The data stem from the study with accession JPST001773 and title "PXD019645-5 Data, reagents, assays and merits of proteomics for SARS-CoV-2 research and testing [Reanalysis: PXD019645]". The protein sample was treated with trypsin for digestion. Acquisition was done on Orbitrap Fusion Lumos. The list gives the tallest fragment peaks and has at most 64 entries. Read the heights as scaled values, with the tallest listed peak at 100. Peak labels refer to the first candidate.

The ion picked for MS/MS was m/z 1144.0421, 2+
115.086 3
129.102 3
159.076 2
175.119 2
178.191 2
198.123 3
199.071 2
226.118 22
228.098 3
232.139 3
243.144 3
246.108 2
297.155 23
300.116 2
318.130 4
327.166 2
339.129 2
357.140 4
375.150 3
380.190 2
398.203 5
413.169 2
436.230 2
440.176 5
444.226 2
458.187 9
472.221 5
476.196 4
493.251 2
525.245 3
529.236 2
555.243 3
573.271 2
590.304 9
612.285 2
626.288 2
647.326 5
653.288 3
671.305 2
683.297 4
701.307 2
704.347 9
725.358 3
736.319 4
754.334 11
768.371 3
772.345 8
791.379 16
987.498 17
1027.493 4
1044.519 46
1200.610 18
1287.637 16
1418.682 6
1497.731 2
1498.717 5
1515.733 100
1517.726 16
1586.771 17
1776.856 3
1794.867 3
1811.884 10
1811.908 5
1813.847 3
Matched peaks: y17 = 1515.733, y12 = 1044.519, internal PQA = 297.155, internal PQ = 226.118, y14 = 1200.610, y11 = 987.498, y18 = 1586.771, y15 = 1287.637, y9 = 791.379, b8-H2O = 754.334, y20 = 1811.884, b5-H2O = 458.187, y8 = 704.347, y6 = 590.304, b8 = 772.345, y16 = 1418.682, internal TPQA = 398.203, y7 = 647.326, y17-NH3 = 1498.717, internal PMSGV = 472.221, b4-H2O = 357.140, b7-H2O = 683.297, y12-NH3 = 1027.493, b5 = 476.196, internal SET = 318.130, internal PQAPM = 525.245, b4 = 375.150, b3-H2O = 228.098, y2 = 232.139, internal PQ-CO = 198.123, b6-H2O = 555.243, internal SET-H2O = 300.116, internal TPQ = 327.166, y4 = 436.230, y5 = 493.251, y17-H2O = 1497.731, b3 = 246.108, y1 = 175.119, b7 = 701.307, b2 = 159.076
Peptide candidates: {"TGSETPQAPMSGVGPVSGGPGGFGR": "almost certain"}
Modified residues: none | Elemental formula: C96H151N29O34S | Monoisotopic mass: 2286.0699 Da | Precursor error: -0.1 ppm | Matched intensity: 84% | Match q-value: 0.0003 | Measured neutral mass: 2286.070 Da